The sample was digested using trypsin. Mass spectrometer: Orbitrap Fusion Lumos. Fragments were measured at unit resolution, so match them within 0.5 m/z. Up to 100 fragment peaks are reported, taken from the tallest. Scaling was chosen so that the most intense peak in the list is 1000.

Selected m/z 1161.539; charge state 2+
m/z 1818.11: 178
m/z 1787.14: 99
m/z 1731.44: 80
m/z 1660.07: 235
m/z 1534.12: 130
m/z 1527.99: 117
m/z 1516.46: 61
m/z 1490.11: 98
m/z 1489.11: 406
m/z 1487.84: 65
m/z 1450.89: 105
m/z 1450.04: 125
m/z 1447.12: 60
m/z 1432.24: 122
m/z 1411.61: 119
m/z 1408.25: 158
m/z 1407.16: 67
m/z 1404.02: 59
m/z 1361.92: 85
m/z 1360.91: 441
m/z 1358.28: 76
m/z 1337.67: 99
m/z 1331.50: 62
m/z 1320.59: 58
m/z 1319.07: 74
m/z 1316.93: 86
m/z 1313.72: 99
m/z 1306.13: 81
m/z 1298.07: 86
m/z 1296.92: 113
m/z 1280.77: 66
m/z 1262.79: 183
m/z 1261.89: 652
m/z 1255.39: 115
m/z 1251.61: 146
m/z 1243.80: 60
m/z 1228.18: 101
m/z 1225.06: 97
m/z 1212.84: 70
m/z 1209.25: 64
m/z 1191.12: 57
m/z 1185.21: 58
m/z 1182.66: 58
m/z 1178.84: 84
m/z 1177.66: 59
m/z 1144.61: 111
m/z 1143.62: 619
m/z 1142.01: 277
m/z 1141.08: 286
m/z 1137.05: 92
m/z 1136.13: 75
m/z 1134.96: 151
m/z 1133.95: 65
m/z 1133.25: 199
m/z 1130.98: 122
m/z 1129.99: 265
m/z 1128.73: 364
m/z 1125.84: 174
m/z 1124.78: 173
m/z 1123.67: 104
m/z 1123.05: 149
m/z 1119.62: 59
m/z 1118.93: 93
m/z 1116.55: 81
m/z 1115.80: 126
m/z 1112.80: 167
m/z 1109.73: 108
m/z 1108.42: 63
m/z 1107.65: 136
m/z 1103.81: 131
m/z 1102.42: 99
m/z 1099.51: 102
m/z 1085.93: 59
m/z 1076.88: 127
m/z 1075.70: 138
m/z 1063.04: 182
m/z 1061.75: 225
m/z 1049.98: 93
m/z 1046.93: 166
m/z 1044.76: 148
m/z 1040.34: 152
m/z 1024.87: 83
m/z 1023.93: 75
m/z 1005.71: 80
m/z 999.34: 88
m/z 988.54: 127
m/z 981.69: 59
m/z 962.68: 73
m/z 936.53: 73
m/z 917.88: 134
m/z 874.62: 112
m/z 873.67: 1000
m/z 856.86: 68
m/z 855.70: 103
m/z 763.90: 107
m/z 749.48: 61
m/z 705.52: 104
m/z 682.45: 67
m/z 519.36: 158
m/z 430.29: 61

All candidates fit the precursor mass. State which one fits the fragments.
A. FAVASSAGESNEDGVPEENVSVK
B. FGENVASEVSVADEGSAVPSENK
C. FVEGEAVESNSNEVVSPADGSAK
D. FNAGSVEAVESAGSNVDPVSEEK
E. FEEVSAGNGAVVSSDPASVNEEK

E
The number of matched b and y ions is 0 for A, 3 for B, 0 for C, 6 for D and 14 for E.

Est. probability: 0.99
Identified fragments: y8+ (873.67); y12+ (1261.89); y13+ (1360.91); y15+ (1489.11); y17+ (1660.07); b11+ (1061.75); y12+ iso1 (1262.79); y19+ (1818.11); y4+ (519.36); b11-NH3+ (1044.76); y10+ (1075.70); y6+ (705.52); y8-H2O+ (855.70); b19-NH3+ (1787.14); y15+ iso1 (1490.11); b14-H2O+ (1316.93); y13+ iso1 (1361.92); y21++ (1023.93); b10+ (962.68); y8-H2O+ iso1 (856.86); y12-H2O+ (1243.80)